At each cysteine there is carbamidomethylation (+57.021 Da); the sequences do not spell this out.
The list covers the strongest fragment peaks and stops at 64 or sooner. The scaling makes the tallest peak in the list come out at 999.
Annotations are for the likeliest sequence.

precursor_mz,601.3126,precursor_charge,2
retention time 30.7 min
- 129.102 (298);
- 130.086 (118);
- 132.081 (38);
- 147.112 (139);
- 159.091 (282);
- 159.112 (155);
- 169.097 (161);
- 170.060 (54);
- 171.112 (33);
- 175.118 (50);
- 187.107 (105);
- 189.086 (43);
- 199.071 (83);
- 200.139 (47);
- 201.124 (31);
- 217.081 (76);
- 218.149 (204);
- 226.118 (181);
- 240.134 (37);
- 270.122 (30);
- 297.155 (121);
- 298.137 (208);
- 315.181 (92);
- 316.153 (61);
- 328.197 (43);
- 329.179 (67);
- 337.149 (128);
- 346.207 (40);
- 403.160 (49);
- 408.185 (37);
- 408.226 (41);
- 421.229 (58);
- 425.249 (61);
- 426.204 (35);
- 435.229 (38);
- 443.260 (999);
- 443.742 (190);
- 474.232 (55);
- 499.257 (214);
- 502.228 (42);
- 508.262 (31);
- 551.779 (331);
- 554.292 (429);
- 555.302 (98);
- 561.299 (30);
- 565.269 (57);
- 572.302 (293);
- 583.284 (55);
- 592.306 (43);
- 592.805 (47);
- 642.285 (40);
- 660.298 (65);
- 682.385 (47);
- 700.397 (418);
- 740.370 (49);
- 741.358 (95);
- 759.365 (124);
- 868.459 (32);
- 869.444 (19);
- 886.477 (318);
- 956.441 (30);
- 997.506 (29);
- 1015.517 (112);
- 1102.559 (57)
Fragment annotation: [(147.11, "y1 +K"), (218.15, "y2 +A"), (346.21, "y3 +Q"), (443.26, "y4 +P"), (572.30, "y5 +E"), (700.40, "y6 +K"), (886.48, "y7 +W"), (443.74, "y7++"), (1015.52, "y8 +E"), (508.26, "y8++"), (1102.56, "y9 +S"), (551.78, "y9++"), (187.11, "b2 +VS"), (316.15, "b3 +E"), (502.23, "b4 +W"), (759.37, "b6 +KE"), (129.10, "y1-H2O"), (130.09, "y1-NH3"), (200.14, "y2-H2O"), (201.12, "y2-NH3"), (328.20, "y3-H2O"), (329.18, "y3-NH3"), (425.25, "y4-H2O"), (554.29, "y5-H2O"), (682.39, "y6-H2O"), (868.46, "y7-H2O"), (869.44, "y7-NH3"), (435.23, "y7-NH3++"), (997.51, "y8-H2O"), (499.26, "y8-H2O++"), (169.10, "b2-H2O"), (298.14, "b3-H2O"), (741.36, "b6-H2O"), (159.11, "a2"), (474.23, "a4"), (592.31, "prec-H2O++"), (592.81, "prec-NH3++"), (189.09, "internal SE-CO"), (199.07, "internal SE-H2O"), (217.08, "internal SE"), (226.12, "internal PQ"), (297.16, "internal PQA"), (315.18, "internal WK"), (403.16, "internal SEW"), (159.09, "imm W")]
Putative IDs:
* VSEWKEPQAK - firm
Modified residues: none
Calculated monoisotopic mass: 1200.6139 Da
Precursor mass error: -2.7 ppm
Bond coverage: 9 of 9
Protein match: DNA damage-binding protein 1 (DDB1, Q16531)
Species: Homo sapiens

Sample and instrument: organism=Homo sapiens. MS2 fragmentation method: HCD.